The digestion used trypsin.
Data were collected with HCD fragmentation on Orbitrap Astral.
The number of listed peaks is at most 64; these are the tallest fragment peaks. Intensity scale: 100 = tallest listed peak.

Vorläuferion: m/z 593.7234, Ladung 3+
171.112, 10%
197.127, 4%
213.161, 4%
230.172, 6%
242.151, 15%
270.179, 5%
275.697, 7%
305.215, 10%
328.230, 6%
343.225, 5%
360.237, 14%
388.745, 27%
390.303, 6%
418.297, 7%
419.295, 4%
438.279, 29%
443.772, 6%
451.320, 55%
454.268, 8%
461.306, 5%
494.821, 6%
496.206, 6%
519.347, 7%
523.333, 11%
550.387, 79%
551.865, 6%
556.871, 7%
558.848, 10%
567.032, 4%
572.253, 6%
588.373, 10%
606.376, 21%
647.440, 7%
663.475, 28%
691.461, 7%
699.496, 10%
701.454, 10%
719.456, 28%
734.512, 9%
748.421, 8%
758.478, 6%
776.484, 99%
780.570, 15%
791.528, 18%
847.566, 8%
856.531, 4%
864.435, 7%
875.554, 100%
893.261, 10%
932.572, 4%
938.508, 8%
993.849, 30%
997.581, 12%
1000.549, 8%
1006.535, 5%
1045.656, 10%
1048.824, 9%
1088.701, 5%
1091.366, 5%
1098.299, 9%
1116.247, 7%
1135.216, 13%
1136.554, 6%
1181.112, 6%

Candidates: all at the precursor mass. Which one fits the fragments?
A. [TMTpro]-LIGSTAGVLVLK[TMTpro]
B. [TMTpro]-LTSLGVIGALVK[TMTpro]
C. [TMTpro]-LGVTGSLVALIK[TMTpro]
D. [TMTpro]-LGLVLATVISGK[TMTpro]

Answer: B
Matching b and y ions: 4 for A, 13 for B, 3 for C and 2 for D.

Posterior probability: 99%
Interpreted peaks:
m/z 875.554: b6
m/z 776.484: b5
m/z 550.387: y2
m/z 451.320: y1
m/z 719.456: b4
m/z 663.475: y3
m/z 606.376: b3
m/z 791.528: y5
m/z 242.151: int(IGA)
m/z 701.454: b4-H2O
m/z 588.373: b3-H2O
m/z 171.112: int(LG)
m/z 1045.656: b8
m/z 305.215: tag ion
m/z 734.512: y4
m/z 519.347: b2
m/z 418.297: b1
m/z 275.697: y2^2
m/z 758.478: b5-H2O
m/z 390.303: a1
m/z 270.179: int(LGV)
m/z 213.161: int(VI)